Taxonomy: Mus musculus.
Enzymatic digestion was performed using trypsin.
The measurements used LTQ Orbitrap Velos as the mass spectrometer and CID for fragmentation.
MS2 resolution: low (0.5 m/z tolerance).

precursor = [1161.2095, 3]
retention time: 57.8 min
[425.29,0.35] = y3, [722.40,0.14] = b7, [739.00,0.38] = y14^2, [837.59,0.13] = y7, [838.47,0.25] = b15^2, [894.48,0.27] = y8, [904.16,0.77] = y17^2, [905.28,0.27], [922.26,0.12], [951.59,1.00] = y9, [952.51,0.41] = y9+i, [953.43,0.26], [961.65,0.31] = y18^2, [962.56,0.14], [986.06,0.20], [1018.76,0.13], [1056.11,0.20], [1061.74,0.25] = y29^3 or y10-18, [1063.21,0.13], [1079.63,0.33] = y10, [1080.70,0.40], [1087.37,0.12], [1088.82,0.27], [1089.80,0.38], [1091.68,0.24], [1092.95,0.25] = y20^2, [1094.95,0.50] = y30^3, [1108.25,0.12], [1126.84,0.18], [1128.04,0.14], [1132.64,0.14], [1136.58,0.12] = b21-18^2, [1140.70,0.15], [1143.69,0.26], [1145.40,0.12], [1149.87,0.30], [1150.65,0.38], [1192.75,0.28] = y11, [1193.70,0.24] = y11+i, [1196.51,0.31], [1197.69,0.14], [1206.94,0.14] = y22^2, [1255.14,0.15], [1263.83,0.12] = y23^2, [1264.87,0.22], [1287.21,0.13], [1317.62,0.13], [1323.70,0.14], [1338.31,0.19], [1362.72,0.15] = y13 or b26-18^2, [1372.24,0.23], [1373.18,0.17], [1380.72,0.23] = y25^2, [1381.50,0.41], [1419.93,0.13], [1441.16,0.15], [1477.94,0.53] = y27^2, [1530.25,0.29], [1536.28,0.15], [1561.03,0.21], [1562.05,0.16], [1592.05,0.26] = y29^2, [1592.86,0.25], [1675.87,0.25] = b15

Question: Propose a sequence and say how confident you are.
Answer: SIVNNGHSFNVEFDDSQDNAVLKGGPLSDSYR
Chance of being right: 99%

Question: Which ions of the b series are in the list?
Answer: b7 and b15.

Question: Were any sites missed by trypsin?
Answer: Uncut after K23; total 1.

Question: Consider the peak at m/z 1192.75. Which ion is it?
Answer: m/z 1192.75, ion y11, the last 11 residues (LKGGPLSDSYR), charge 1+.

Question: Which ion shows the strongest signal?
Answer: It is y9 at m/z 951.59: the last 9 residues (GGPLSDSYR), charge 1+.